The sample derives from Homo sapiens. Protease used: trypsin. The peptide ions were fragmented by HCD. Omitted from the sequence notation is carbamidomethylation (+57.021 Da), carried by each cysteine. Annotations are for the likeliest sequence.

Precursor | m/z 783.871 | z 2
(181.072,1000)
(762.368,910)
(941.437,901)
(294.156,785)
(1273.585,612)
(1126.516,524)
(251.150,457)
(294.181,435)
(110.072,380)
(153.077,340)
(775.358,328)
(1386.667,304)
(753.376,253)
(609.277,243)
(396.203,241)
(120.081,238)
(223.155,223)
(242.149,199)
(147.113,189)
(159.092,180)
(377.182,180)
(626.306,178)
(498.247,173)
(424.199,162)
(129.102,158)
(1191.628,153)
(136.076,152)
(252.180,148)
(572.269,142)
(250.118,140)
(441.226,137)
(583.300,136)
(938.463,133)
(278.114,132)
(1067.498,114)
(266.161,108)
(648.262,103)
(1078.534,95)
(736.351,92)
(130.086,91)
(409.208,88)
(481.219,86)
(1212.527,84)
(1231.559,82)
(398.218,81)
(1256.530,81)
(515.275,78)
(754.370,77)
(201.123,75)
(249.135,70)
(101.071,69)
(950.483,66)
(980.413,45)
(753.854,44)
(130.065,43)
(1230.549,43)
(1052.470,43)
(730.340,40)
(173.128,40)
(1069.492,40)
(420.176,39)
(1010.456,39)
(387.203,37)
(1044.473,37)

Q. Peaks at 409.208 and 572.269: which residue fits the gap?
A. They sit 163.061 apart, and that matches tyrosine (Y) (residue mass 163.063).

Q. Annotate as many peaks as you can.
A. 101.071 is immonium Q, 110.072 is immonium H, 120.081 is immonium F, 129.102 is y1-H2O, 130.086 is y1-NH3, 136.076 is immonium Y, 147.113 is y1, 153.077 is a1, 181.072 is b1, 266.161 is a2, 294.156 is b2, 294.181 is y2, 409.208 is y3, 441.226 is b3, 498.247 is b4, 572.269 is y4, 609.277 is b5-NH3, 626.306 is b5, 648.262 is int. PNSAYD, 730.340 is y6, 775.358 is p-NH3^2, 941.437 is y8, 1052.470 is y9-NH3, 1069.492 is y9, 1126.516 is y10, 1256.530 is b11-NH3, 1386.667 is y12

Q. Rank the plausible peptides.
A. [Carbamyl]-HLFGQPNSAYDFK, probability 99%

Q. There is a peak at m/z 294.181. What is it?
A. m/z 294.181 represents y2, namely the last 2 residues (FK), charge 1+.

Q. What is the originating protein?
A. Structural maintenance of chromosomes protein 2 (SMC2, O95347), residues 946 to 958.